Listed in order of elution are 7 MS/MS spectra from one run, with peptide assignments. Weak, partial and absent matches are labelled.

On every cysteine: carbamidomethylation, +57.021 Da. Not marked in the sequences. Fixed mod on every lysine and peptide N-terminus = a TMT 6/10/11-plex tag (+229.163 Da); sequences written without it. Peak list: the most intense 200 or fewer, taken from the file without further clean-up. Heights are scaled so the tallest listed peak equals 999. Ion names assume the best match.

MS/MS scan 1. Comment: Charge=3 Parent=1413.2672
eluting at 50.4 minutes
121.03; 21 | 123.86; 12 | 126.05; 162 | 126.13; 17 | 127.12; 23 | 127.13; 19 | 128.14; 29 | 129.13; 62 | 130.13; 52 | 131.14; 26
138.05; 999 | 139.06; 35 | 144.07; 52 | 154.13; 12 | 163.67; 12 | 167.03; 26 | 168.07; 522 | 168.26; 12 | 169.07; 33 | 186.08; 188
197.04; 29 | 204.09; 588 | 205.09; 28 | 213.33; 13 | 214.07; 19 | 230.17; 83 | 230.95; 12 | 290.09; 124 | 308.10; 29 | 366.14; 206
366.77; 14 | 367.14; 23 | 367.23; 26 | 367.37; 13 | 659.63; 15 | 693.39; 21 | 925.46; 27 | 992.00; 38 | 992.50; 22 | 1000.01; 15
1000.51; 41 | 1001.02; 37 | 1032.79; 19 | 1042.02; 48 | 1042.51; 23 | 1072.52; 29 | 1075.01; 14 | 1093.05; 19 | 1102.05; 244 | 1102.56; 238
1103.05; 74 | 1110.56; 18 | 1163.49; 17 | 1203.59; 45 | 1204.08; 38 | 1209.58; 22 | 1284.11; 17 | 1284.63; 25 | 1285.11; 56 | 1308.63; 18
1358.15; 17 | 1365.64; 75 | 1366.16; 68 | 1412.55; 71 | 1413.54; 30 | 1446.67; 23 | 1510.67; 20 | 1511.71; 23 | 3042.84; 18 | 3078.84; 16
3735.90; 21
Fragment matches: 367.23 -> b1 | 925.46 -> b6 | 1072.52 -> b7 | 1209.58 -> b8 | 1308.63 -> b9 | 138.05 -> HexNAc fragment oxonium | 144.07 -> HexNAc fragment oxonium | 168.07 -> HexNAc-2H2O oxonium | 186.08 -> HexNAc-H2O oxonium | 204.09 -> HexNAc oxonium | 290.09 -> NeuGc-H2O oxonium | 308.10 -> NeuGc oxonium | 366.14 -> HexHexNAc oxonium | 1000.51 -> Y0++ | 1102.05 -> Y1++ | 1203.59 -> Y2++ | 1365.64 -> Y4++ | 1446.67 -> Y5++ | 230.17 -> cleaved tag | 126.13 -> tag reporter | 127.12 -> tag reporter | 127.13 -> tag reporter | 128.14 -> tag reporter | 129.13 -> tag reporter | 130.13 -> tag reporter | 131.14 -> tag reporter | 139.06 -> HexNAc fragment oxonium M+1 | 169.07 -> HexNAc-2H2O oxonium M+1 | 205.09 -> HexNAc oxonium M+1 | 367.14 -> HexHexNAc oxonium M+1 | 1001.02 -> Y0++ M+1 | 1102.56 -> Y1++ M+1 | 1103.05 -> Y1++ M+2 | 1204.08 -> Y2++ M+1
Interpretation: HTEQAEFHVSDN[Glycan:HexNAc4Hex5NeuGc2]K at M+1 (good)

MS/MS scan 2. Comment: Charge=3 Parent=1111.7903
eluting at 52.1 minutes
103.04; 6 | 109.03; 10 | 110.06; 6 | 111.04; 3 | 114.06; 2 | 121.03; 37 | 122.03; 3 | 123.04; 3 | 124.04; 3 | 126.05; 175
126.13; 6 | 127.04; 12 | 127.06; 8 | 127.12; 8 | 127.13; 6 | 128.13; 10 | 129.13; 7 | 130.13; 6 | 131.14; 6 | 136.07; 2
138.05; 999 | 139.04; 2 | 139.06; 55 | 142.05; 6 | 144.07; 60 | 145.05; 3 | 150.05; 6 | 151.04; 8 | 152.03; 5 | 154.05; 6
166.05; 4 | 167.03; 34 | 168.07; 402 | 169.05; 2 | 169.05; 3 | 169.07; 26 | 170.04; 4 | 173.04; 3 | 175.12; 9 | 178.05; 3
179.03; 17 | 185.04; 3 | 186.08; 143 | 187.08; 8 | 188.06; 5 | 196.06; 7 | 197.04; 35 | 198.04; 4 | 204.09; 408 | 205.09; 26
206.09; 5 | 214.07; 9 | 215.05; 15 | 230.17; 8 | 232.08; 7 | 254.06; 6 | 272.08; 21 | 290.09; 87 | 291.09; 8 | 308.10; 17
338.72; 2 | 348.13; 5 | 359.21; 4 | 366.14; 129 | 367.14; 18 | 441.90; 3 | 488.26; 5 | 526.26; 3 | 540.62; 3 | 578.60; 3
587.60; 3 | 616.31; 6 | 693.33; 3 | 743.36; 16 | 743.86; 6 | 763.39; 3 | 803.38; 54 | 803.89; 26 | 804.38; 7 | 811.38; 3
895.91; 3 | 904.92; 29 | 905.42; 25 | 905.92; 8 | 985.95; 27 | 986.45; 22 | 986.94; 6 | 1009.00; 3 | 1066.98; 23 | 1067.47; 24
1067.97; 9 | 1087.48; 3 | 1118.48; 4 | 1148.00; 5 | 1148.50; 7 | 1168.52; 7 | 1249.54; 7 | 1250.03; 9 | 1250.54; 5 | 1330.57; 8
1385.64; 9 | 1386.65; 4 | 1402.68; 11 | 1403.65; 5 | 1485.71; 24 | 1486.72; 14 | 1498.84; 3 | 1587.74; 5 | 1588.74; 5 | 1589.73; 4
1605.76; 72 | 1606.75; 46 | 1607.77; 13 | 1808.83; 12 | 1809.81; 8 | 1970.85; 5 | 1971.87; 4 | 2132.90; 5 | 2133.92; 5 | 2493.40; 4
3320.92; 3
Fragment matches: no ion series assigned
Interpretation: no peptide assigned

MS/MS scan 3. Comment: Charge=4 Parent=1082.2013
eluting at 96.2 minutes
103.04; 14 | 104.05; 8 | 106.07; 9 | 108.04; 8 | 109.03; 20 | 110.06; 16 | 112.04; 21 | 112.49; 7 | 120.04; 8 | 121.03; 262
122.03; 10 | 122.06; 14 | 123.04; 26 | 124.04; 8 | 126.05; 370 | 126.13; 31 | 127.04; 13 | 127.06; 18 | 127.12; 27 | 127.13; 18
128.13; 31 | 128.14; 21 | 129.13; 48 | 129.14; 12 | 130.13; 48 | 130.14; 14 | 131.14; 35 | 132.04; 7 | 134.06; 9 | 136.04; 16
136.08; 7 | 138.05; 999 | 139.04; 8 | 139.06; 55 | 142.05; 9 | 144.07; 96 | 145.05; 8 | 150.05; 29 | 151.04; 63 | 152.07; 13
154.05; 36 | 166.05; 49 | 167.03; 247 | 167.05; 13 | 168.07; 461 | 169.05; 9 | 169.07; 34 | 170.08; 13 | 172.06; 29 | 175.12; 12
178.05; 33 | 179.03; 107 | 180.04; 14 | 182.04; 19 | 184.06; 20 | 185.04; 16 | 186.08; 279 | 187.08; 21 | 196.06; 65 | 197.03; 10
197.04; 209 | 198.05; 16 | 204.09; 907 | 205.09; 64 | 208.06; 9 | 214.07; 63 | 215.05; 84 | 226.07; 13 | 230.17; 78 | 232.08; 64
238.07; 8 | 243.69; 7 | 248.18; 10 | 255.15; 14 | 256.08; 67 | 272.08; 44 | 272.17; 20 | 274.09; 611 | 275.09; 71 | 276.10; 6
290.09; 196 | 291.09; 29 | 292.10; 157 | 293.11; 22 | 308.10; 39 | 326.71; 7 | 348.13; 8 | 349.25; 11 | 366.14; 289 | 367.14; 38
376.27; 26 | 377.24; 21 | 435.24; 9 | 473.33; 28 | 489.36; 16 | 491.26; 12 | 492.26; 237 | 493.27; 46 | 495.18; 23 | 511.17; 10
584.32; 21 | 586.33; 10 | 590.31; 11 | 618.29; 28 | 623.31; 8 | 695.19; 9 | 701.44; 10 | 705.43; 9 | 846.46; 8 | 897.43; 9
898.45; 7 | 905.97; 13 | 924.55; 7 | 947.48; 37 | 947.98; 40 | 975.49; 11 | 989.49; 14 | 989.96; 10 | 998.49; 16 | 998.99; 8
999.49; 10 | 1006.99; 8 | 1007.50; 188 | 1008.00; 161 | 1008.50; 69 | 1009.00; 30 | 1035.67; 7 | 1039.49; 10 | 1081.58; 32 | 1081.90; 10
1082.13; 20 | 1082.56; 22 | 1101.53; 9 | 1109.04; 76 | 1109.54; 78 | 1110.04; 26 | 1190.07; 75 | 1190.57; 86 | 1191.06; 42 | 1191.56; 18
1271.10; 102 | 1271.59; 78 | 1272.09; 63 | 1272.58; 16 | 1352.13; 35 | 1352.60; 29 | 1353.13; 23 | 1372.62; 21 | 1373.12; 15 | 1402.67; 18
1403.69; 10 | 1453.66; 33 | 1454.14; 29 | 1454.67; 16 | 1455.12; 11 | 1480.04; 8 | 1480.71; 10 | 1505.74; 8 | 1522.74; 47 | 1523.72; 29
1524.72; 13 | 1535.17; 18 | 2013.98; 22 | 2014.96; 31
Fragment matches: 175.12 -> y1 | 272.17 -> y2 | 377.24 -> b1 | 492.26 -> b2 | 975.49 -> b7 | 255.15 -> y2-NH3 | 1522.74 -> b12-NH3 | 349.25 -> a1 | 138.05 -> HexNAc fragment oxonium | 144.07 -> HexNAc fragment oxonium | 168.07 -> HexNAc-2H2O oxonium | 186.08 -> HexNAc-H2O oxonium | 204.09 -> HexNAc oxonium | 366.14 -> HexHexNAc oxonium | 905.97 -> Y0++ | 1007.50 -> Y1++ | 1109.04 -> Y2++ | 1190.07 -> Y3++ | 1271.10 -> Y4++ | 2013.98 -> Y1 | 230.17 -> cleaved tag | 126.13 -> tag reporter | 127.12 -> tag reporter | 127.13 -> tag reporter | 128.13 -> tag reporter | 128.14 -> tag reporter | 129.13 -> tag reporter | 129.14 -> tag reporter | 130.13 -> tag reporter | 130.14 -> tag reporter | 131.14 -> tag reporter | 139.06 -> HexNAc fragment oxonium M+1 | 169.07 -> HexNAc-2H2O oxonium M+1 | 187.08 -> HexNAc-H2O oxonium M+1 | 205.09 -> HexNAc oxonium M+1 | 367.14 -> HexHexNAc oxonium M+1 | 493.27 -> b2 M+1 | 1008.00 -> Y1++ M+1 | 1008.50 -> Y1++ M+2 | 1009.00 -> Y1++ M+3 | 1109.54 -> Y2++ M+1 | 1110.04 -> Y2++ M+2 | 1190.57 -> Y3++ M+1 | 1271.59 -> Y4++ M+1 | 1272.09 -> Y4++ M+2 | 1272.58 -> Y4++ M+3
Interpretation: FDPVTGEVNSTYPR plus an N-glycan near 2515 Da; its composition is open (good)

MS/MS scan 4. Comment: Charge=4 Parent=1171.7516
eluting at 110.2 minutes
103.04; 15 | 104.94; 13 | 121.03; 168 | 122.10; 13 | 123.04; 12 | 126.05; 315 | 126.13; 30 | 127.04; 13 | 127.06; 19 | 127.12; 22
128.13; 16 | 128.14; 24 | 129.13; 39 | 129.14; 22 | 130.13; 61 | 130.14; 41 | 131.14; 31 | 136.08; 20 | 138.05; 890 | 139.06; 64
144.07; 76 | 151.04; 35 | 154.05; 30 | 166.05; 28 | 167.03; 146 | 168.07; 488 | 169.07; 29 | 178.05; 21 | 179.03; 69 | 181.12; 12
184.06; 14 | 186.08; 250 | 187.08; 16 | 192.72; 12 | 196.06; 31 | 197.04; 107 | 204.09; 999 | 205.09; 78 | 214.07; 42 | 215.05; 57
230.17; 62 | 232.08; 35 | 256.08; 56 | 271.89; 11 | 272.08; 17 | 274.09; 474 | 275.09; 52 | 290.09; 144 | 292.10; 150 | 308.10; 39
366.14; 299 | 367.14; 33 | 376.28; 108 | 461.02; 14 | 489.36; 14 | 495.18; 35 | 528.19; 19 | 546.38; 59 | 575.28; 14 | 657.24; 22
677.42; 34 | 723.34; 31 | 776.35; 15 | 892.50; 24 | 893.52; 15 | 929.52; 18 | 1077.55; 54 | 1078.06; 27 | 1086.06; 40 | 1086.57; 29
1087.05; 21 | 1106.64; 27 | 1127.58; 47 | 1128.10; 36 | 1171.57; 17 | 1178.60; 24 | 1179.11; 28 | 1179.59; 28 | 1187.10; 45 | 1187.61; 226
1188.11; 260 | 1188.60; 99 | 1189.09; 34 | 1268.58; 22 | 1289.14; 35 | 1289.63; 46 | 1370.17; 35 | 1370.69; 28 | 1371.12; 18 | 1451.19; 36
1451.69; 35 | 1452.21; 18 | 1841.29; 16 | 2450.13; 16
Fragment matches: 376.28 -> y1 | 489.36 -> y2 | 546.38 -> y3 | 677.42 -> y4 | 892.50 -> y6 | 1106.64 -> y8 | 723.34 -> b4 | 138.05 -> HexNAc fragment oxonium | 144.07 -> HexNAc fragment oxonium | 168.07 -> HexNAc-2H2O oxonium | 186.08 -> HexNAc-H2O oxonium | 204.09 -> HexNAc oxonium | 274.09 -> NeuAc-H2O oxonium | 290.09 -> NeuGc-H2O oxonium | 292.10 -> NeuAc oxonium | 308.10 -> NeuGc oxonium | 366.14 -> HexHexNAc oxonium | 528.19 -> Hex2HexNAc oxonium | 657.24 -> HexHexNAcNeuAc oxonium | 1086.06 -> Y0++ | 1187.61 -> Y1++ | 1289.14 -> Y2++ | 1370.17 -> Y3++ | 1451.19 -> Y4++ | 136.08 -> imm(Y) | 230.17 -> cleaved tag | 126.13 -> tag reporter | 127.12 -> tag reporter | 128.13 -> tag reporter | 128.14 -> tag reporter | 129.13 -> tag reporter | 129.14 -> tag reporter | 130.13 -> tag reporter | 130.14 -> tag reporter | 131.14 -> tag reporter | 139.06 -> HexNAc fragment oxonium M+1 | 169.07 -> HexNAc-2H2O oxonium M+1 | 187.08 -> HexNAc-H2O oxonium M+1 | 205.09 -> HexNAc oxonium M+1 | 275.09 -> NeuAc-H2O oxonium M+1 | 367.14 -> HexHexNAc oxonium M+1 | 1188.11 -> Y1++ M+1 | 1451.69 -> Y4++ M+1
Interpretation: SNYELN[Glycan:HexNAc4Hex5NeuAc2NeuGc1]DTLSQMGIK at M+1 (good)

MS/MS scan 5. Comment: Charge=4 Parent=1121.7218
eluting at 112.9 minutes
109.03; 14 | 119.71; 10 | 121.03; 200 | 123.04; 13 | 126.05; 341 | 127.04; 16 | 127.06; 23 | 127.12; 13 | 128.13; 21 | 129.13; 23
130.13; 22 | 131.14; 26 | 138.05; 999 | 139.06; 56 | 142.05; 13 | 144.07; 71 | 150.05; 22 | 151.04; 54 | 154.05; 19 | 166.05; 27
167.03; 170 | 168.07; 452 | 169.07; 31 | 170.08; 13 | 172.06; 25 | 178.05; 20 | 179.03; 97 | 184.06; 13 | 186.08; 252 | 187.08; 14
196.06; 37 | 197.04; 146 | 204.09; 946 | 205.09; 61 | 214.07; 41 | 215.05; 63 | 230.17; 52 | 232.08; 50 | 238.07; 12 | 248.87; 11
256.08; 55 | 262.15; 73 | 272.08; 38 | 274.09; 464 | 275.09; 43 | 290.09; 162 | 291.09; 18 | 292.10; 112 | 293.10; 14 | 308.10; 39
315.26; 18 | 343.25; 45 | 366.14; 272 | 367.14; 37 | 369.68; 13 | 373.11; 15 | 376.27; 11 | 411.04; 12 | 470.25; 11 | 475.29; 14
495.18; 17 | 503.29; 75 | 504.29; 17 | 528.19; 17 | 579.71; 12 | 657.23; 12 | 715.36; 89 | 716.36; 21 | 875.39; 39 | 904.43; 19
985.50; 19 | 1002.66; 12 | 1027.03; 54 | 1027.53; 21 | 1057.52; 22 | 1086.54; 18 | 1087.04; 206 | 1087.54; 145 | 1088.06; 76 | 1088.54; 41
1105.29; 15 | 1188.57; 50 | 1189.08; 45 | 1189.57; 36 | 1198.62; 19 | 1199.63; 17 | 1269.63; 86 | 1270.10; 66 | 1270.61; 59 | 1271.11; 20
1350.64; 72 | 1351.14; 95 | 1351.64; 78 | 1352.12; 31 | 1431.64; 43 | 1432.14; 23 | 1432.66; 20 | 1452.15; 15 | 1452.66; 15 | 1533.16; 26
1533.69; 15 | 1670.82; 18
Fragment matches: 262.15 -> y2 | 343.25 -> b1 | 503.29 -> b2 | 715.36 -> b4 | 875.39 -> b5 | 1198.62 -> b8 | 315.26 -> a1 | 475.29 -> a2 | 138.05 -> HexNAc fragment oxonium | 144.07 -> HexNAc fragment oxonium | 168.07 -> HexNAc-2H2O oxonium | 186.08 -> HexNAc-H2O oxonium | 204.09 -> HexNAc oxonium | 274.09 -> NeuAc-H2O oxonium | 290.09 -> NeuGc-H2O oxonium | 292.10 -> NeuAc oxonium | 308.10 -> NeuGc oxonium | 366.14 -> HexHexNAc oxonium | 528.19 -> Hex2HexNAc oxonium | 657.23 -> HexHexNAcNeuAc oxonium | 985.50 -> Y0++ | 1087.04 -> Y1++ | 1350.64 -> Y4++ | 230.17 -> cleaved tag | 127.12 -> tag reporter | 128.13 -> tag reporter | 129.13 -> tag reporter | 130.13 -> tag reporter | 131.14 -> tag reporter | 139.06 -> HexNAc fragment oxonium M+1 | 169.07 -> HexNAc-2H2O oxonium M+1 | 187.08 -> HexNAc-H2O oxonium M+1 | 205.09 -> HexNAc oxonium M+1 | 275.09 -> NeuAc-H2O oxonium M+1 | 291.09 -> NeuGc-H2O oxonium M+1 | 293.10 -> NeuAc oxonium M+1 | 367.14 -> HexHexNAc oxonium M+1 | 504.29 -> b2 M+1 | 716.36 -> b4 M+1 | 1087.54 -> Y1++ M+1 | 1199.63 -> b8 M+1 | 1351.14 -> Y4++ M+1 | 1351.64 -> Y4++ M+2
Interpretation: LCPDCPLLAPLN[Glycan:HexNAc4Hex5NeuAc2NeuGc1]DSR at M+2 (good)

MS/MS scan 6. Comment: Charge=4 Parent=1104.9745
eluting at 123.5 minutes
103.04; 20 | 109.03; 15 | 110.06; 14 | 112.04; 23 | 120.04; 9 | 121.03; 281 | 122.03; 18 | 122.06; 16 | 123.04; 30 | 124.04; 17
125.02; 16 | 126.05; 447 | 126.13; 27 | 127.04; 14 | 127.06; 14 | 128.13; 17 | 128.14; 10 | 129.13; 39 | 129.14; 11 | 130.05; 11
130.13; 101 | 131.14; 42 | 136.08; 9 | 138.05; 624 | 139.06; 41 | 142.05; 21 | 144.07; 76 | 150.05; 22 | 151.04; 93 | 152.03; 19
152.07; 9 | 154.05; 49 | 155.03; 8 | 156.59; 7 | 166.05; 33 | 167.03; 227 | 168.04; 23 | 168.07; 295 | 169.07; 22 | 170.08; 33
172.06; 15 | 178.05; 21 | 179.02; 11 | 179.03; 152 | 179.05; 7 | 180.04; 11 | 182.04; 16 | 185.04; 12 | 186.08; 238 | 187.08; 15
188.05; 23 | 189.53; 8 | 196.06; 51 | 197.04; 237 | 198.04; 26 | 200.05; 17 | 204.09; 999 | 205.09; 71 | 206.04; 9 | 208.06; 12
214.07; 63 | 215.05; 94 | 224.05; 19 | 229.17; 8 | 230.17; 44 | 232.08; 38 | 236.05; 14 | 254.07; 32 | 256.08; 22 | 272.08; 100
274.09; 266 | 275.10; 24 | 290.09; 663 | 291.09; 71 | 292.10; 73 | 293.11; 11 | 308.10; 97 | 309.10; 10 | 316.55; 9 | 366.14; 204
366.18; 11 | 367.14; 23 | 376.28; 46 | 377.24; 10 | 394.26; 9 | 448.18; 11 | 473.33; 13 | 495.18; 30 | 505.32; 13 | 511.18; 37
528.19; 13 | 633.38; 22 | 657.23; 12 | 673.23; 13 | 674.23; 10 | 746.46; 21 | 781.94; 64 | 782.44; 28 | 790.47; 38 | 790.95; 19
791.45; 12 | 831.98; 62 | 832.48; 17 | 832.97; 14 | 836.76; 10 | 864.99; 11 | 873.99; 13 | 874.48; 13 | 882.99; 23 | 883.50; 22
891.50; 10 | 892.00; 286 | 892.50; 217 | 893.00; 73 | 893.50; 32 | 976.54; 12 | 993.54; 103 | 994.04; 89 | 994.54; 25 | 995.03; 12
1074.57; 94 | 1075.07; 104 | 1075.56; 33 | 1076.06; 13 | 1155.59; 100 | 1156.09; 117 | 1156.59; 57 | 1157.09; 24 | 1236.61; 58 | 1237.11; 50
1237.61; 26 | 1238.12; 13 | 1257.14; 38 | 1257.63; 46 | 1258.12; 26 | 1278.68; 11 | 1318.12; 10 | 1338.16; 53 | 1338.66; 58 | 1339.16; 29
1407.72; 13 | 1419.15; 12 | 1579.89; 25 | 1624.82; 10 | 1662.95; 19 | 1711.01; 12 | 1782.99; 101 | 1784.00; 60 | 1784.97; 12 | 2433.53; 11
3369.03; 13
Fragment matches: 376.28 -> y1 | 505.32 -> y2 | 633.38 -> y3 | 746.46 -> y4 | 976.54 -> y6 | 377.24 -> b1 | 138.05 -> HexNAc fragment oxonium | 144.07 -> HexNAc fragment oxonium | 168.07 -> HexNAc-2H2O oxonium | 186.08 -> HexNAc-H2O oxonium | 204.09 -> HexNAc oxonium | 274.09 -> NeuAc-H2O oxonium | 290.09 -> NeuGc-H2O oxonium | 292.10 -> NeuAc oxonium | 308.10 -> NeuGc oxonium | 366.14 -> HexHexNAc oxonium | 528.19 -> Hex2HexNAc oxonium | 657.23 -> HexHexNAcNeuAc oxonium | 790.47 -> Y0++ | 892.00 -> Y1++ | 993.54 -> Y2++ | 1074.57 -> Y3++ | 1155.59 -> Y4++ | 1236.61 -> Y5++ | 1579.89 -> Y0 | 1782.99 -> Y1 | 230.17 -> cleaved tag | 126.13 -> tag reporter | 128.13 -> tag reporter | 128.14 -> tag reporter | 129.13 -> tag reporter | 129.14 -> tag reporter | 130.13 -> tag reporter | 131.14 -> tag reporter | 139.06 -> HexNAc fragment oxonium M+1 | 169.07 -> HexNAc-2H2O oxonium M+1 | 187.08 -> HexNAc-H2O oxonium M+1 | 205.09 -> HexNAc oxonium M+1 | 275.10 -> NeuAc-H2O oxonium M+1 | 291.09 -> NeuGc-H2O oxonium M+1 | 293.11 -> NeuAc oxonium M+1 | 309.10 -> NeuGc oxonium M+1 | 367.14 -> HexHexNAc oxonium M+1 | 892.50 -> Y1++ M+1 | 893.00 -> Y1++ M+2 | 893.50 -> Y1++ M+3 | 994.04 -> Y2++ M+1 | 994.54 -> Y2++ M+2 | 1075.07 -> Y3++ M+1 | 1156.09 -> Y4++ M+1 | 1156.59 -> Y4++ M+2 | 1157.09 -> Y4++ M+3 | 1237.11 -> Y5++ M+1 | 1237.61 -> Y5++ M+2 | 1238.12 -> Y5++ M+3 | 1784.00 -> Y1 M+1
Interpretation: FN[Glycan:HexNAc4Hex7NeuAc2NeuGc1]LTEIQEK at M+1 (good)

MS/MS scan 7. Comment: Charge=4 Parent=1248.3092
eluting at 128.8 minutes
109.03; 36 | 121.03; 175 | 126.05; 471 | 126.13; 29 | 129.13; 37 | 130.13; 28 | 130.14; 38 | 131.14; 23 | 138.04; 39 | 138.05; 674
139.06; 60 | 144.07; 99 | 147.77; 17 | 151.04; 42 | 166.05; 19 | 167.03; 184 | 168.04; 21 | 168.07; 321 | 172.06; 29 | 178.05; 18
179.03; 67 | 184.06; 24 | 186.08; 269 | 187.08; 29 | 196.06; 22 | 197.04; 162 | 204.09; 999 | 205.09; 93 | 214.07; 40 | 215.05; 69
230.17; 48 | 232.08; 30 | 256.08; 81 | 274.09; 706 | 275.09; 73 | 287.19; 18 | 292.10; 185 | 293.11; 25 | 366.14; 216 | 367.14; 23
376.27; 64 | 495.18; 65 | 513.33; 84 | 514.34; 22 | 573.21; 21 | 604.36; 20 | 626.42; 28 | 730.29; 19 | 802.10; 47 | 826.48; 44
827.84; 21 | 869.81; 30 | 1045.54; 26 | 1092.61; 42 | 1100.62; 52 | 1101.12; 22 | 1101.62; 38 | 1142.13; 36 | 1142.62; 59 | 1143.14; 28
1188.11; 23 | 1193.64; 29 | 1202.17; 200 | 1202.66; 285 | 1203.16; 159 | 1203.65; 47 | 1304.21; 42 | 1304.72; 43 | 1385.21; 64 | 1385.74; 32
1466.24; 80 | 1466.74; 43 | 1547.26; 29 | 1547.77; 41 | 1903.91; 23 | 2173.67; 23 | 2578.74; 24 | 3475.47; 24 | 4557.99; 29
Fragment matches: 376.27 -> y1 | 513.33 -> y2 | 626.42 -> y3 | 287.19 -> b1 | 604.36 -> b4 | 138.05 -> HexNAc fragment oxonium | 144.07 -> HexNAc fragment oxonium | 168.07 -> HexNAc-2H2O oxonium | 186.08 -> HexNAc-H2O oxonium | 204.09 -> HexNAc oxonium | 274.09 -> NeuAc-H2O oxonium | 292.10 -> NeuAc oxonium | 366.14 -> HexHexNAc oxonium | 1100.62 -> Y0++ | 1202.17 -> Y1++ | 230.17 -> cleaved tag | 126.13 -> tag reporter | 129.13 -> tag reporter | 130.13 -> tag reporter | 130.14 -> tag reporter | 131.14 -> tag reporter | 139.06 -> HexNAc fragment oxonium M+1 | 187.08 -> HexNAc-H2O oxonium M+1 | 205.09 -> HexNAc oxonium M+1 | 275.09 -> NeuAc-H2O oxonium M+1 | 293.11 -> NeuAc oxonium M+1 | 367.14 -> HexHexNAc oxonium M+1 | 514.34 -> y2 M+1 | 1101.12 -> Y0++ M+1 | 1101.62 -> Y0++ M+2 | 1202.66 -> Y1++ M+1 | 1203.16 -> Y1++ M+2 | 1203.65 -> Y1++ M+3
Interpretation: GLGFNLTELAEAEIHK carrying about 2790 Da of N-glycan of unsettled composition (good)

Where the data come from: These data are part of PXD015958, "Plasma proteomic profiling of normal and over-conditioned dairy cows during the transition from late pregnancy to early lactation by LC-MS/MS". The biological material was derived from Bos taurus. Sample conditions: strain: Holstein; material: blood plasma. enzyme=trypsin. MS instrument: Q Exactive Plus.